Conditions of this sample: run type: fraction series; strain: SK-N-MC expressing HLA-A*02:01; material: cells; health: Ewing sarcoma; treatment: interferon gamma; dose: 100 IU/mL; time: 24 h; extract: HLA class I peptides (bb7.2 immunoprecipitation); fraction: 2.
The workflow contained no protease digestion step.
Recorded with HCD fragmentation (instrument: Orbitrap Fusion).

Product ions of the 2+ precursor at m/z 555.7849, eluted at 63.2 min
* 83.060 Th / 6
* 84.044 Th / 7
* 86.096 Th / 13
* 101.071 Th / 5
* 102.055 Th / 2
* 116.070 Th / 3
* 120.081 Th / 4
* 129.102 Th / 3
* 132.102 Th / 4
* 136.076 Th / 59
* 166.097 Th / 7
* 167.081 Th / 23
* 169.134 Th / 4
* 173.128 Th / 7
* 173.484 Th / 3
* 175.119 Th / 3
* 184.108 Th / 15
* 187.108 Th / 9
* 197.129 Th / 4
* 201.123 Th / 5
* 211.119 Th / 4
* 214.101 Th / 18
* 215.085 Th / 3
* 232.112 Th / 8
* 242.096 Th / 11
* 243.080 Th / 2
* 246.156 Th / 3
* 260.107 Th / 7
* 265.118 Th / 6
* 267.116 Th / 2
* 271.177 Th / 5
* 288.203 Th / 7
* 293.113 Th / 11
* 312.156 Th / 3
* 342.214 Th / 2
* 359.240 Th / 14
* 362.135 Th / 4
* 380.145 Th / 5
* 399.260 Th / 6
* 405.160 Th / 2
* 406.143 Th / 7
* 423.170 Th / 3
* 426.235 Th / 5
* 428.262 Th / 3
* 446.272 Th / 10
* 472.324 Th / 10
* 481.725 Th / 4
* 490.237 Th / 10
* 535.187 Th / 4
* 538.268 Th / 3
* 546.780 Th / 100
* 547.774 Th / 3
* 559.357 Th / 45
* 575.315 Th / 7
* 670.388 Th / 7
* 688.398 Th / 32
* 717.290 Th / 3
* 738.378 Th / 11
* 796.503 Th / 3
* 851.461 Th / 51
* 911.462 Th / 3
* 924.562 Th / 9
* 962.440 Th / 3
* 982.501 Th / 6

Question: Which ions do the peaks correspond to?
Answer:
84.044	Imm-E-18
86.096	Imm-L/I
101.071	a1
102.055	Imm-E
132.102	y1
136.076	Imm-Y
173.128	SL-28 internal
201.123	SL internal
232.112	a2
242.096	b2-18
243.080	b2-17
260.107	b2
265.118	YE-28 internal
271.177	y2-17
288.203	y2
293.113	YE internal
342.214	y3-17
359.240	y3
362.135	YES-18 internal
380.145	YES internal
405.160	b3-18
406.143	b3-17
423.170	b3
426.235	y7(2+)
428.262	SLAR internal
472.324	y4
481.725	b8-17(2+)
490.237	b8(2+)
535.187	b4-17
546.780	parent-18(2+)
559.357	y5
670.388	y6-18
688.398	y6
851.461	y7
962.440	b8-17
982.501	y8

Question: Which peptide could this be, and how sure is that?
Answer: QMYESLARL
Est. probability: 0.99
Competing matches: none

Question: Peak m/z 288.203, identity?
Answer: Ion y2 is the peak at m/z 288.203: the last 2 residues (RL), charge 1+.

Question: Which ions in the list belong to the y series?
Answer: y1, y2, y3, y4, y5, y6, y7 and y8.

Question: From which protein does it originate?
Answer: Ubiquinol-cytochrome c reductase complex assembly factor 2 (UQCC2, Q9BRT2), residues 55 to 63.